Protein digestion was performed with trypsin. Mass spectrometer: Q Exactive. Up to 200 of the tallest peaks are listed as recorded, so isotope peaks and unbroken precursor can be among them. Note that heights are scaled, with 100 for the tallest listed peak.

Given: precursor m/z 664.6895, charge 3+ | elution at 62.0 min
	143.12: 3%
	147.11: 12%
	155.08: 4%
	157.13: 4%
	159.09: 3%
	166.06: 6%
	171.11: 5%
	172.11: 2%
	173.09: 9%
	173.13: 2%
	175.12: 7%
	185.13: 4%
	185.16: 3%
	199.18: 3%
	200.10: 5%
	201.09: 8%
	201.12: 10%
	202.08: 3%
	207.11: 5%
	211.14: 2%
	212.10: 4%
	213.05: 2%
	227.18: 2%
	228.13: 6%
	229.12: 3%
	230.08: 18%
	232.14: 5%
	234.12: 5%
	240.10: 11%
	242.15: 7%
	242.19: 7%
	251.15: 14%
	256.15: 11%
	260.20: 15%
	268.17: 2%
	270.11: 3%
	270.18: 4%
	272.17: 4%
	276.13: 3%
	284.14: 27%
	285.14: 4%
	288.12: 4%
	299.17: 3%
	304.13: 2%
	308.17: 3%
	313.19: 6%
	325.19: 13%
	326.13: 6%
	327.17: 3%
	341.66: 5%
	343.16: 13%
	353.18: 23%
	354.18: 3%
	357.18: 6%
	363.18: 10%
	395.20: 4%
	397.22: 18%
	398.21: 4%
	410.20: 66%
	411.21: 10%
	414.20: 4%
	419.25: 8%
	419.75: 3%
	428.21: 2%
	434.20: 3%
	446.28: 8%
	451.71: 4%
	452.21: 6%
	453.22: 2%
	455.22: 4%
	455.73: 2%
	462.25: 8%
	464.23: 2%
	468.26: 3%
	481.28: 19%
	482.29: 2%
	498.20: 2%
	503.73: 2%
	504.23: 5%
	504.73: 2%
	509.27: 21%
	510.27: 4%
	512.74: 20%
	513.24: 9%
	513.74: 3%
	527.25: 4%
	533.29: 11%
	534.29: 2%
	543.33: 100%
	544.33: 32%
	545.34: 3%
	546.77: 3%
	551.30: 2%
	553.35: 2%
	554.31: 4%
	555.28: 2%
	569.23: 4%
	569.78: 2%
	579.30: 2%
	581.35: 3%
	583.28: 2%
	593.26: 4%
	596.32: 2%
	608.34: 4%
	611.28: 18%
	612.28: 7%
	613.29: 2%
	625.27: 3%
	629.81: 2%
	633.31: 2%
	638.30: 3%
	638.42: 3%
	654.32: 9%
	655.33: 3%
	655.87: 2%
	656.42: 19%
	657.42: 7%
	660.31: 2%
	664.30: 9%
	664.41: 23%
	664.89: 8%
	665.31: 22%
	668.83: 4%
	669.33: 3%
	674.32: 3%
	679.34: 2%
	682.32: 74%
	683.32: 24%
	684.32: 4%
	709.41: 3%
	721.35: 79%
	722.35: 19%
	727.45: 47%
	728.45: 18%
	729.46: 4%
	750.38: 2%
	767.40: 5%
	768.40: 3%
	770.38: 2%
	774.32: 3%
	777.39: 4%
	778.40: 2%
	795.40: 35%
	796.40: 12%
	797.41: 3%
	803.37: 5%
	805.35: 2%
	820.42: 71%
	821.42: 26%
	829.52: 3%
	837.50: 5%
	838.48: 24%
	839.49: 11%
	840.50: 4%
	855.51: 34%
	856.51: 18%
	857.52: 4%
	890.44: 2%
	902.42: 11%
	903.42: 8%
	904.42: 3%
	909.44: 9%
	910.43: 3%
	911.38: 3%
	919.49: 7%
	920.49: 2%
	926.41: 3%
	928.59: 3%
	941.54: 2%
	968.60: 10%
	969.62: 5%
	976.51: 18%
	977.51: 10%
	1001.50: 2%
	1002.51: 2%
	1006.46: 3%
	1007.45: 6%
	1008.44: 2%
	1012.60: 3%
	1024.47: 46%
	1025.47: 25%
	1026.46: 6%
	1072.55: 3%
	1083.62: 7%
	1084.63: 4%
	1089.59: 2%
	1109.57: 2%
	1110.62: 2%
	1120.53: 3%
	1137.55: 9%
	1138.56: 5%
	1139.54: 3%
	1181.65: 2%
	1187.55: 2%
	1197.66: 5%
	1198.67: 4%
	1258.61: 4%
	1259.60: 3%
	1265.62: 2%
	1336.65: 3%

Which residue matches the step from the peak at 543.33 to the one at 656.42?
Here the gap is 113.09, a match for leucine or isoleucine (L/I) with its residue mass of 113.08.

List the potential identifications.
IHGSSEALNDLQALPWLK
Confidence: 99%

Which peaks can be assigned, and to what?
147.11 is y1 | 157.13 is AL-CO internal | 159.09 is immonium W | 172.11 is QA-CO internal | 173.09 is EA-CO internal | 185.13 is AL internal | 200.10 is QA internal | 201.09 is EA internal | 201.12 is DL-CO internal | 202.08 is ND-CO internal | 211.14 is LP internal | 228.13 is LN internal | 229.12 is DL internal | 230.08 is ND internal | 242.15 is LQ internal | 242.19 is y2-H2O | 251.15 is b2 | 256.15 is PW-CO internal | 260.20 is y2 | 270.11 is SEA-H2O internal | 272.17 is y4++ | 284.14 is PW internal | 285.14 is PW internal 13C | 288.12 is SEA internal | 299.17 is ALN internal | 308.17 is b3 | 313.19 is LQA internal | 341.66 is b7++ | 343.16 is LND internal | 357.18 is DLQ internal | 395.20 is b4 | 397.22 is LPW internal | 398.21 is b8++ | 414.20 is ALND internal | 428.21 is EALN internal | 446.28 is y3 | 455.22 is b9++ | 455.73 is b9++ 13C | 464.23 is b5-H2O | 468.26 is ALPW internal | 503.73 is b10-H2O++ | 504.23 is b10-NH3++ | 504.73 is b10-NH3++ 13C | 512.74 is b10++ | 513.24 is b10++ 13C | 513.74 is b10++ 13C2 | 543.33 is y4 | 544.33 is y4 13C | 545.34 is y4 13C2 | 583.28 is a6 | 593.26 is b6-H2O | 611.28 is b6 | 612.28 is b6 13C | 613.29 is b6 13C2 | 633.31 is b12++ | 654.32 is a7 | 655.33 is a7 13C | 656.42 is y5 | 657.42 is y5 13C | 660.31 is b13-NH3++ | 668.83 is b13++ | 669.33 is b13++ 13C | 682.32 is b7 | 683.32 is b7 13C | 684.32 is b7 13C2 | 727.45 is y6 | 728.45 is y6 13C | 729.46 is y6 13C2 | 767.40 is a8 | 768.40 is a8 13C | 777.39 is b8-H2O | 778.40 is b8-H2O 13C | 795.40 is b8 | 796.40 is b8 13C | 797.41 is b8 13C2 | 838.48 is y7-NH3 | 839.49 is y7-NH3 13C | 840.50 is y7-NH3 13C2 | 855.51 is y7 | 856.51 is y7 13C | 857.52 is y7 13C2 | 909.44 is b9 | 910.43 is b9 13C | 968.60 is y8 | 1006.46 is b10-H2O | 1007.45 is b10-NH3 | 1008.44 is b10-NH3 13C | 1024.47 is b10 | 1025.47 is b10 13C | 1026.46 is b10 13C2 | 1083.62 is y9 | 1084.63 is y9 13C | 1109.57 is a11 | 1120.53 is b11-NH3 | 1137.55 is b11 | 1138.56 is b11 13C | 1139.54 is b11 13C2 | 1197.66 is y10 | 1198.67 is y10 13C | 1265.62 is b12 | 1336.65 is b13

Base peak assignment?
The ion y4 gives the peak at m/z 543.33; it corresponds to the last 4 residues (PWLK), charge 1+.